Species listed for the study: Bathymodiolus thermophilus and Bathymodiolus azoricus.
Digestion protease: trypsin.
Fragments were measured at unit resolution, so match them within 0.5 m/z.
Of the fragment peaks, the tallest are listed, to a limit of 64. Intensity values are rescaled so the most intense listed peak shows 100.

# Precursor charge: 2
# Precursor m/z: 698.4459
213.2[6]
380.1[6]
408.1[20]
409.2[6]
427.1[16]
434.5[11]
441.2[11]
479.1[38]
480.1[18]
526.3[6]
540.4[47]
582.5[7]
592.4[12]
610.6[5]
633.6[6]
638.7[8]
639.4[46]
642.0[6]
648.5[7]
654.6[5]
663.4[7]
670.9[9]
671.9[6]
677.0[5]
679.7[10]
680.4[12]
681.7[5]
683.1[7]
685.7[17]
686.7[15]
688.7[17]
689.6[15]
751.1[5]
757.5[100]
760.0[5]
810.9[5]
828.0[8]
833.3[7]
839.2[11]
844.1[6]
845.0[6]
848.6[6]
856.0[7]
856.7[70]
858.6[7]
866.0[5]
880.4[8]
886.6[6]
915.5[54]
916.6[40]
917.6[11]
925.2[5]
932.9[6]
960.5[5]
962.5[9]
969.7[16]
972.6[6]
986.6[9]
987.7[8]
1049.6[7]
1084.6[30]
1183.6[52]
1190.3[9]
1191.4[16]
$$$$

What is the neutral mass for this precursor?
1394.877 Da, obtained as 2 × (m/z − 1.00728).

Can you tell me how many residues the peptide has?
Residues: 13.

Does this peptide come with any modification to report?
No, nothing to report.

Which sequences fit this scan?
IVVDIVPIISSIK
Confidence in the match: very high
Other candidates: -

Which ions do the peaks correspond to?
* 213.2 = b2
* 427.1 = b4
* 434.5 = y4
* 540.4 = b5
* 592.4 = y11^2
* 639.4 = b6
* 642.0 = y12^2
* 757.5 = y7
* 856.7 = y8
* 962.5 = b9
* 969.7 = y9
* 1049.6 = b10
* 1084.6 = y10
* 1183.6 = y11

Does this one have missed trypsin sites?
Count: 0.